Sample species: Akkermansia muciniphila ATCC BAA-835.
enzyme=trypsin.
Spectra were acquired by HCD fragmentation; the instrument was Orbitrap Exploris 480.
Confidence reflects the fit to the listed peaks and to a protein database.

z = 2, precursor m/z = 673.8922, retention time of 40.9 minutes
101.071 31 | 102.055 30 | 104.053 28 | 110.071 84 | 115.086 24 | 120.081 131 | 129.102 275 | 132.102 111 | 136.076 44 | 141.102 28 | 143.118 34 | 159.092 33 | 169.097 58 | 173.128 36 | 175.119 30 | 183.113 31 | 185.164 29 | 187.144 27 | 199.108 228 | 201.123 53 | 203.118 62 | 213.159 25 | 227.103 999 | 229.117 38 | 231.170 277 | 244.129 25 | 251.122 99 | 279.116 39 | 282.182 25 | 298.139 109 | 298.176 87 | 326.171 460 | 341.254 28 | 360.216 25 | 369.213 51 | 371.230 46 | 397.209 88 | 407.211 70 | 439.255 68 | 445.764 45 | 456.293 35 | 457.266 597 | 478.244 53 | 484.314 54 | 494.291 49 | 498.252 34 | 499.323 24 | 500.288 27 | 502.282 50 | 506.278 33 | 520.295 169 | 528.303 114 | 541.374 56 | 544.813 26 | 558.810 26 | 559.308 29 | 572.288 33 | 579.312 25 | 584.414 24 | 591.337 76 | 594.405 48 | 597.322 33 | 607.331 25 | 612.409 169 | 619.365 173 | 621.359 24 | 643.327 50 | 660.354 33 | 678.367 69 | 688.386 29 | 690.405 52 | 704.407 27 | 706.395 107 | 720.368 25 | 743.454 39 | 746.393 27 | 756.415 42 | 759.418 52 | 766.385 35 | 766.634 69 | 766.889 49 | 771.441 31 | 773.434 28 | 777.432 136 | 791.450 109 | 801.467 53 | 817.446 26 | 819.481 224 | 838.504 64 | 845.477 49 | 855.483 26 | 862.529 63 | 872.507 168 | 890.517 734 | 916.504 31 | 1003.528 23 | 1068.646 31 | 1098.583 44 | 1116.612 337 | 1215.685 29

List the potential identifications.
* FMKIVSLAPEVL (confidence 0.99)

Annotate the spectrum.
132.10 [y1], 231.17 [y2], 360.22 [y3], 457.27 [y4], 528.30 [y5], 279.12 [b2], 407.21 [b3], 520.30 [b4], 619.37 [b5], 706.40 [b6], 819.48 [b7], 890.52 [b8], 445.76 [b8^2], 494.29 [b9^2], 1116.61 [b10], 558.81 [b10^2], 1215.69 [b11], 213.16 [y2-18], 439.26 [y4-18], 502.28 [b4-18], 688.39 [b6-18], 801.47 [b7-18], 872.51 [b8-18], 251.12 [a2], 141.10 [internal AP-28], 169.10 [internal AP], 173.13 [internal SL-28], 183.11 [internal SL-18], 199.11 [internal PE-28], 201.12 [internal SL], 227.10 [internal PE], 229.12 [internal EV], 282.18 [internal LAP], 298.14 [internal APE], 326.17 [internal PEV], 341.25 [internal KIV], 369.21 [internal SLAP], 371.23 [internal VSLA], 397.21 [internal APEV], 102.06 [imm. E], 104.05 [imm. M], 120.08 [imm. F], 559.31 [b10^2 M+1]

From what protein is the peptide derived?
Large ribosomal subunit protein uL14 (rplN, B2UMS9), residues 110 to 121.

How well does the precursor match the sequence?
+1.4 ppm, based on a calculated m/z of 673.8912.

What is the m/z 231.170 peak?
m/z 231.170: y2, the last 2 residues (VL), charge 1+.

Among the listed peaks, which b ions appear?
b2, b3, b4, b5, b6, b7, b8, b9, b10 and b11.